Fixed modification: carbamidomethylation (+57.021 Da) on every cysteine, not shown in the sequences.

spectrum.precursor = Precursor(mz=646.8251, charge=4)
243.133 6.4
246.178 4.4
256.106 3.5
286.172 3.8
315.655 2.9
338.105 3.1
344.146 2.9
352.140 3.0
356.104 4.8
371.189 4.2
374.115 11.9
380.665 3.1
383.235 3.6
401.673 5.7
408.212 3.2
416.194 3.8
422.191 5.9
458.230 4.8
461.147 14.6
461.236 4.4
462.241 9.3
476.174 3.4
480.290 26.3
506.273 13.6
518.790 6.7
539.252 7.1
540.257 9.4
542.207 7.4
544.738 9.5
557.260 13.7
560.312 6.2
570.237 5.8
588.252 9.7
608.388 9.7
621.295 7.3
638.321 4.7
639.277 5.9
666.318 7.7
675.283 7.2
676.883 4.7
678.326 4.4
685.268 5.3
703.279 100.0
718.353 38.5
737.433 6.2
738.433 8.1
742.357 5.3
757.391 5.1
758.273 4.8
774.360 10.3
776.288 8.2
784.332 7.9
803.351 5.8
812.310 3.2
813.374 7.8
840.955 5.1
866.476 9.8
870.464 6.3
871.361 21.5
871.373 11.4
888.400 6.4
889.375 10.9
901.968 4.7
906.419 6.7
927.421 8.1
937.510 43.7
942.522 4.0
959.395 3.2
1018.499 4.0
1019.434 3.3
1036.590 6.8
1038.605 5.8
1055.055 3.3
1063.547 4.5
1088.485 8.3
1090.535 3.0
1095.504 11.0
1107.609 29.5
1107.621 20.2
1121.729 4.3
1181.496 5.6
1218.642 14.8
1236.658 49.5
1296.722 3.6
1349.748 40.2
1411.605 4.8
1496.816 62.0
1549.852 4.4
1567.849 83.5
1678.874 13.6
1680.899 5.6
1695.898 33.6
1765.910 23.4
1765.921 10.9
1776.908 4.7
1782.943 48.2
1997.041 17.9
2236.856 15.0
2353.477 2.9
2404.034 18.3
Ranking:
- LESEEDVSQAFLEAVAEEKPHVK, confident
Modified residues: none; Precursor mass error: +0.3 ppm; Matched intensity: 59%; Protein: Myosin light chain kinase, smooth muscle (MYLK, Q15746); Protein positions: 1786-1808; Observed mass: 2583.271 Da; Order taken from the database: L1-E2, S3-E4, V22-K23
Assignments: 703.28 b6, 1567.85 y14, 1496.82 y13, 1236.66 y11, 1782.94 y16, 937.51 y8, 1349.75 y12, 1695.90 y15, 480.29 y4, 1765.91 y16-NH3, 1107.62 y10, 1997.04 y18, 1218.64 y11-H2O, 1678.87 y15-NH3, 871.37 b8-H2O, 889.38 b8, 866.48 y7, 588.25 b5, 608.39 y5, 1088.49 b10, 784.33 b7-H2O, 675.28 a6, 1036.59 y9, 518.79 y9 2+, 243.13 b2, 737.43 y6, 570.24 b5-H2O, 685.27 b6-H2O, 1063.55 y19 2+, 1549.85 y14-H2O, 246.18 y2, 461.24 internal AFLE, 383.24 y3, 344.15 internal EDV

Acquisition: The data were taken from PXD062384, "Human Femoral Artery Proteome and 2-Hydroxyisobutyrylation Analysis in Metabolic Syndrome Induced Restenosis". Taxon: Homo sapiens. Proteolysis was carried out with trypsin. Recorded on timsTOF Pro. Multiply charged fragments may be listed at their singly charged m/z, since the data were charge-deconvoluted.